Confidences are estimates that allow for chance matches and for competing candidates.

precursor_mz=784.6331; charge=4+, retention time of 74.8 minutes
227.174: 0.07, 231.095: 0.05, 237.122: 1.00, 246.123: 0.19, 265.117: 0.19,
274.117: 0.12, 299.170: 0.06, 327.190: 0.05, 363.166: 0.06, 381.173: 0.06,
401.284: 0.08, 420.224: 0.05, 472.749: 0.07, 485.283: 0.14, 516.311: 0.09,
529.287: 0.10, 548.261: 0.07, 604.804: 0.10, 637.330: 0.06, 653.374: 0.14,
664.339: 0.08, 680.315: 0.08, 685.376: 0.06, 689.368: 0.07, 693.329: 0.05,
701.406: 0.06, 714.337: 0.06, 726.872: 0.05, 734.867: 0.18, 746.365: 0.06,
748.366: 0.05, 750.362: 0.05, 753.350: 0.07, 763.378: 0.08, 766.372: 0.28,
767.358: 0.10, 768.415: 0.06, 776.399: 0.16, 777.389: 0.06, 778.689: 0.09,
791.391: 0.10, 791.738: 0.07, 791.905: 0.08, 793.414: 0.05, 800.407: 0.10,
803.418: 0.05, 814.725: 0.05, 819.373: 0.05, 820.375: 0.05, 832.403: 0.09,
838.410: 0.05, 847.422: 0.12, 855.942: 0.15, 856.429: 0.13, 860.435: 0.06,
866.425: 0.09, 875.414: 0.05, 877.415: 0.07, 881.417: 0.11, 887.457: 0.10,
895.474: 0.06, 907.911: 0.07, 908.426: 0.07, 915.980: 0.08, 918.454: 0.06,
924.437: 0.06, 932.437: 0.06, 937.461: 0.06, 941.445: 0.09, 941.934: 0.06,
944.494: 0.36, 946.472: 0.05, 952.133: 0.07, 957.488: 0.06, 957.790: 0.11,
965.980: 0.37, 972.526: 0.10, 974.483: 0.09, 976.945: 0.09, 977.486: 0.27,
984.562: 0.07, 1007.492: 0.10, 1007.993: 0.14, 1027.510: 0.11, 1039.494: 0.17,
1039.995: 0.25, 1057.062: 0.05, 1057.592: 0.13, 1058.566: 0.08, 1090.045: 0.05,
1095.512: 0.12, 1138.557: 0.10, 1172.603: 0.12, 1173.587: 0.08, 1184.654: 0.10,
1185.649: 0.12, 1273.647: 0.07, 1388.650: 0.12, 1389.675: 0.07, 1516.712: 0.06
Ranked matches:
* TYTETVNHHYLLFQDTDLGSFHDLLR (confidence 99%)
PTMs: none
Chemical formula: C142H207N37O44
Backbone bonds with an ion: 14 of 25
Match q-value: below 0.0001
Residues the ladder does not order: T1-Y2, T3-T5, V6-N7, H8-L11, Q14-D15, S20-F21, L24-R26
What each peak is:
a2	237.122
y8	944.494
b17^2+	1039.995
b2	265.117
y19^3+	776.399
y5	653.374
y9	1057.592
y10	1172.603
y21^3+	847.422
y24^3+	957.790
y7	887.457
y9^2+	529.287
y4	516.311
y14^2+	832.403
y3	401.284
b11^2+	680.315
y11	1273.647
y8^2+	472.749
y13	1516.712
y11^2+	637.330
b19^3+	750.362
y5^2+	327.190

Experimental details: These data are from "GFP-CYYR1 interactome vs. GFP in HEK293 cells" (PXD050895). The sample comes from Homo sapiens. Sample conditions: strain: HEK293; material: cell lysate; extract: GFP-Trap affinity pull-down. Cleavage enzyme: trypsin. Instrument: Q Exactive HF-X (fragmentation by HCD).